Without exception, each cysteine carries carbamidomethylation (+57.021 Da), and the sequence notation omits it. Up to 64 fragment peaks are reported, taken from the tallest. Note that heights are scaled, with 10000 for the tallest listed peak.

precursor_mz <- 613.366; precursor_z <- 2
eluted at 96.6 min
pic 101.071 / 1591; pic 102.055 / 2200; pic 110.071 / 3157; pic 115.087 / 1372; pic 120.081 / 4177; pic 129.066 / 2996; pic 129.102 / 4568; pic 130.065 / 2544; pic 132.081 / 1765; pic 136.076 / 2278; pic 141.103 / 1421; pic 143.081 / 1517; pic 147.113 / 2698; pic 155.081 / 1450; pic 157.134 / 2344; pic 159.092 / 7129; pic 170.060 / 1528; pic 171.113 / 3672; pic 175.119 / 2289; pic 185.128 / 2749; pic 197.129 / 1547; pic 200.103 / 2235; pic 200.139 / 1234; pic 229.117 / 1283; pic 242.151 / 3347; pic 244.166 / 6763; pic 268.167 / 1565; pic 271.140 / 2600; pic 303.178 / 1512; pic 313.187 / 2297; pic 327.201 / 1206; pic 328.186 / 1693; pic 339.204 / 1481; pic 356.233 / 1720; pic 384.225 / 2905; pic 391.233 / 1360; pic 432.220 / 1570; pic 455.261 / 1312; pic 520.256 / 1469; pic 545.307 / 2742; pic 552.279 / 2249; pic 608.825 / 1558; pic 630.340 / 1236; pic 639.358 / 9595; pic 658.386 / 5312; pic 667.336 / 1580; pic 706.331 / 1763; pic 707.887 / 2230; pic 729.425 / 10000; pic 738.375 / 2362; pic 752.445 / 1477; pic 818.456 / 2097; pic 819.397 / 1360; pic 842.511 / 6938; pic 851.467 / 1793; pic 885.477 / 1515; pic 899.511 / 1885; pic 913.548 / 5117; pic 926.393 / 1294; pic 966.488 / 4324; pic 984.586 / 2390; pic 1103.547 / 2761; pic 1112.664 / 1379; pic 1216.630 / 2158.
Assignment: LGAAALALIEQR
Estimated confidence: firm
PTMs: none
Formula: C54H96N16O16
Explained intensity: 34%
Bonds covered: 10 of 11
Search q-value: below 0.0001
Observed mass: 1224.717 Da
Order not fixed by the main ion series: L1-G2
Fragment annotation:
pic 101.071 / 1591 [imm(Q)]; pic 102.055 / 2200 [imm(E)]; pic 110.071 / 3157 [?]; pic 115.087 / 1372 [?]; pic 120.081 / 4177 [?]; pic 129.066 / 2996 [?]; pic 129.102 / 4568 [?]; pic 130.065 / 2544 [?]; pic 132.081 / 1765 [?]; pic 136.076 / 2278 [?]; pic 141.103 / 1421 [?]; pic 143.081 / 1517 [?]; pic 147.113 / 2698 [?]; pic 155.081 / 1450 [?]; pic 157.134 / 2344 [?]; pic 159.092 / 7129 [?]; pic 170.060 / 1528 [?]; pic 171.113 / 3672 [b2]; pic 175.119 / 2289 [y1]; pic 185.128 / 2749 [?]; pic 197.129 / 1547 [?]; pic 200.103 / 2235 [?]; pic 200.139 / 1234 [?]; pic 229.117 / 1283 [?]; pic 242.151 / 3347 [b3]; pic 244.166 / 6763 [?]; pic 268.167 / 1565 [?]; pic 271.140 / 2600 [internal-GAAA]; pic 303.178 / 1512 [y2]; pic 313.187 / 2297 [b4]; pic 327.201 / 1206 [internal-AAAL]; pic 328.186 / 1693 [?]; pic 339.204 / 1481 [?]; pic 356.233 / 1720 [?]; pic 384.225 / 2905 [b5]; pic 391.233 / 1360 [?]; pic 432.220 / 1570 [y3]; pic 455.261 / 1312 [?]; pic 520.256 / 1469 [?]; pic 545.307 / 2742 [y4]; pic 552.279 / 2249 [?]; pic 608.825 / 1558 [?]; pic 630.340 / 1236 [?]; pic 639.358 / 9595 [?]; pic 658.386 / 5312 [y5]; pic 667.336 / 1580 [?]; pic 706.331 / 1763 [?]; pic 707.887 / 2230 [?]; pic 729.425 / 10000 [y6]; pic 738.375 / 2362 [?]; pic 752.445 / 1477 [?]; pic 818.456 / 2097 [?]; pic 819.397 / 1360 [?]; pic 842.511 / 6938 [y7]; pic 851.467 / 1793 [?]; pic 885.477 / 1515 [?]; pic 899.511 / 1885 [?]; pic 913.548 / 5117 [y8]; pic 926.393 / 1294 [?]; pic 966.488 / 4324 [?]; pic 984.586 / 2390 [y9]; pic 1103.547 / 2761 [?]; pic 1112.664 / 1379 [?]; pic 1216.630 / 2158 [?].
Probable second peptide in the scan: AGANLVVLHDLAYETVR [z=3] - 129.07 b2, 200.10 b3, 738.38 y6, 851.47 y7, 966.49 y8, 1103.55 y9, 1216.63 y10

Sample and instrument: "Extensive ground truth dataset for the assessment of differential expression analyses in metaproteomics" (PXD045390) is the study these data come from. Peptides were generated by digestion with trypsin. The mass spectrometer used was Orbitrap Exploris 480, with HCD as the fragmentation method.